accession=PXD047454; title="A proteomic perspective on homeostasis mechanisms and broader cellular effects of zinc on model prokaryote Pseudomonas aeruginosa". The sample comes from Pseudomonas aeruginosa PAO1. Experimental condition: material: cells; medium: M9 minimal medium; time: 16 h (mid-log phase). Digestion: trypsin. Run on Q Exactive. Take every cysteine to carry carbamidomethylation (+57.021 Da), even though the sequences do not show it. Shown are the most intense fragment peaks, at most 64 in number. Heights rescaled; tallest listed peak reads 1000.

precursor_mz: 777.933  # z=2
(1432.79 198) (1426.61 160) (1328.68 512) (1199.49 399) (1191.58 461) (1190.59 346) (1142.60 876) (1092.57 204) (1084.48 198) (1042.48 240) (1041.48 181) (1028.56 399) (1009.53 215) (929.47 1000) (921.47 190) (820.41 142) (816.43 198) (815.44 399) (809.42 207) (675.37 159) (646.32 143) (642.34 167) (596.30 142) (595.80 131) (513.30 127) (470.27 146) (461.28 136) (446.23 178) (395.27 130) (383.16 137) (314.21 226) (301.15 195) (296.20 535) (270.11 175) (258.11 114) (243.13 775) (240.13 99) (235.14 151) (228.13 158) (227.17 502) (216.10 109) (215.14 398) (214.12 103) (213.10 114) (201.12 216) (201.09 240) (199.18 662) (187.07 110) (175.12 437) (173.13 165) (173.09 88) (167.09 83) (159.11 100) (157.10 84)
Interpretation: IISVNVNGIQAAAER - 99%
Elemental formula: C66H115N21O22
Share of listed intensity explained: 49%
Backbone bonds with an ion: 8 of 14
Protein: Catabolite repression control protein (crc, G3XDB0)
Protein's organism: Pseudomonas aeruginosa
Fragment annotation: y9 = 929.47, y11 = 1142.60, a2 = 199.18, b3-H2O = 296.20, y13 = 1328.68, b2 = 227.17, y1 = 175.12, y8 = 815.44, y10 = 1028.56, int AE = 201.09, b3 = 314.21, int IS = 201.12, int SVN = 301.15, y4 = 446.23, int IS-CO = 173.13, b4-H2O = 395.27, int VN = 214.12, int AE-CO = 173.09